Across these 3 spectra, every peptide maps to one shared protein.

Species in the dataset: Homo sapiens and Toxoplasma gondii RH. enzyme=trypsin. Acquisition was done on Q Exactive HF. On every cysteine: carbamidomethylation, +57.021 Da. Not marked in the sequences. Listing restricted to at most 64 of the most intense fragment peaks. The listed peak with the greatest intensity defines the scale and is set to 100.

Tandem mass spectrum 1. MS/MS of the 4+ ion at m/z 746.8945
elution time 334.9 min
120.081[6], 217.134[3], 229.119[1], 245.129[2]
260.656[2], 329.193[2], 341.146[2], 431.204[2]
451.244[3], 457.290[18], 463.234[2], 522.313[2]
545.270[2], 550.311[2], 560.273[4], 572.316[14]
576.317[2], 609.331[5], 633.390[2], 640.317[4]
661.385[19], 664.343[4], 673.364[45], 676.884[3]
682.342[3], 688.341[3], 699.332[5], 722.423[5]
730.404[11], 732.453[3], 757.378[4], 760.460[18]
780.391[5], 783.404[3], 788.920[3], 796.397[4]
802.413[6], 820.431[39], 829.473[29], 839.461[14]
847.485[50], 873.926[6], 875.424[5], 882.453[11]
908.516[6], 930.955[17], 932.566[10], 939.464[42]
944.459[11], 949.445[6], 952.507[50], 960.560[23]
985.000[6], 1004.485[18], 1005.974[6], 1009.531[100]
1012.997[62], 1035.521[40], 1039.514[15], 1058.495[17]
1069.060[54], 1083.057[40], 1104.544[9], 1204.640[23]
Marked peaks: 457.29 is y4, 572.32 is y5, 673.36 is y6, 820.43 is y7, 788.92 is y13^2, 939.46 is y16^2, 1013.00 is y17^2, 451.24 is b3, 661.39 is b5, 760.46 is b6, 847.49 is b7, 960.56 is b8, 839.46 is b14^2, 952.51 is b16^2, 1009.53 is b17^2, 1083.06 is b18^2, 802.41 is y7-H2O, 930.96 is y16-NH3^2, 1004.49 is y17-NH3^2, 1104.54 is y19-NH3^2, 829.47 is b7-H2O, 633.39 is a5, 732.45 is a6, 217.13 is int FP-CO, 245.13 is int FP, 341.15 is int PEN, 120.08 is imm. F
Proposed sequence: FRFPLVSIFDADRLPENFFTDGRPK 99%

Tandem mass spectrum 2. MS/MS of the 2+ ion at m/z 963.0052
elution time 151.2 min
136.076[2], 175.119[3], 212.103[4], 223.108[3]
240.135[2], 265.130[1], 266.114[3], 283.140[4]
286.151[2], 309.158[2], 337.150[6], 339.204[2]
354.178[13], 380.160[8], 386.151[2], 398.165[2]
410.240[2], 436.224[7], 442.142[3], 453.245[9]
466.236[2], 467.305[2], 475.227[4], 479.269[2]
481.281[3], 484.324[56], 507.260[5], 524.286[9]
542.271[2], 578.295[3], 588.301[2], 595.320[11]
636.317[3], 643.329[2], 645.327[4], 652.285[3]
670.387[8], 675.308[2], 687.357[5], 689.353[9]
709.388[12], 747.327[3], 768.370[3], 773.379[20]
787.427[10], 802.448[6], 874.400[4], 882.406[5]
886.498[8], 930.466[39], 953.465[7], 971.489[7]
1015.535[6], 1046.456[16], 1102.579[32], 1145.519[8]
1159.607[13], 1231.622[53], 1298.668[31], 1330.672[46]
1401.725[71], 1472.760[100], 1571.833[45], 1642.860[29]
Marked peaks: 175.12 is y1, 484.32 is y4, 787.43 is y7, 886.50 is y8, 1015.54 is y9, 1102.58 is y10, 1231.62 is y11, 1330.67 is y12, 1401.73 is y13, 1472.76 is y14, 1571.83 is y15, 1642.86 is y16, 212.10 is b2, 283.14 is b3, 354.18 is b4, 453.25 is b5, 524.29 is b6, 595.32 is b7, 467.31 is y4-NH3, 265.13 is b3-H2O, 266.11 is b3-NH3, 337.15 is b4-NH3, 436.22 is b5-NH3, 507.26 is b6-NH3, 578.30 is b7-NH3, 240.14 is int PAA, 339.20 is int PAAV, 410.24 is int PAAVA, 481.28 is int PAAVAA
Proposed sequence: NPAAVAAVESEVSTDPIVR 99%

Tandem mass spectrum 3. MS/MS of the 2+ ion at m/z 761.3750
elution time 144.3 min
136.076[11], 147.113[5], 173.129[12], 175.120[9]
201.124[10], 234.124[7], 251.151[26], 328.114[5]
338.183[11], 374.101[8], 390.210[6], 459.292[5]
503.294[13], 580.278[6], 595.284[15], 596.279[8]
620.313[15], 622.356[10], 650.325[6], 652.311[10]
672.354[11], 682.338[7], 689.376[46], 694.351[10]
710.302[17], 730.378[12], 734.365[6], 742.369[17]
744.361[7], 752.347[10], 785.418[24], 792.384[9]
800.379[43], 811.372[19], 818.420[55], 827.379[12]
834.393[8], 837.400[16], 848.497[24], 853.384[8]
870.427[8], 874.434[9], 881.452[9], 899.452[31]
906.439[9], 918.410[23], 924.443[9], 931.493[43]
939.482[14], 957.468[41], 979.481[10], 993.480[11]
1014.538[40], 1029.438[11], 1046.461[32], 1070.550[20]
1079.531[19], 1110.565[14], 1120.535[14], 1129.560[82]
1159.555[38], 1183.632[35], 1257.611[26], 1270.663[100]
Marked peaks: 175.12 is y1, 390.21 is y3, 503.29 is y4, 689.38 is y5, 818.42 is y6, 201.12 is b2, 672.35 is y5-NH3, 1014.54 is y8-CH4SO, 1129.56 is y9-CH4SO, 652.31 is y10-H2O^2, 173.13 is a2
Proposed sequence: TVQDM[+15.9949]LEWLQSR 99%
Apparently also in the isolation window: LHSLLGDYYQAIK/2 at m/z 760.91, with 147.11 is y1, 251.15 is b2, 338.18 is b3, 459.29 is y4, 622.36 is y5, 785.42 is y6, 957.47 is y8, 1070.55 is y9, 1183.63 is y10, 1270.66 is y11

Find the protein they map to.
protein disulfide-isomerase (BN1205_064730, B9PM19, Toxoplasma gondii).

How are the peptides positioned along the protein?
FRFPLVSIFDADRLPENFFTDGRPK (318-342), NPAAVAAVESEVSTDPIVR (352-370), TVQDMLEWLQSR (580-591).

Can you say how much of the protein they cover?
Covered: 56 of 622 residues = 9%.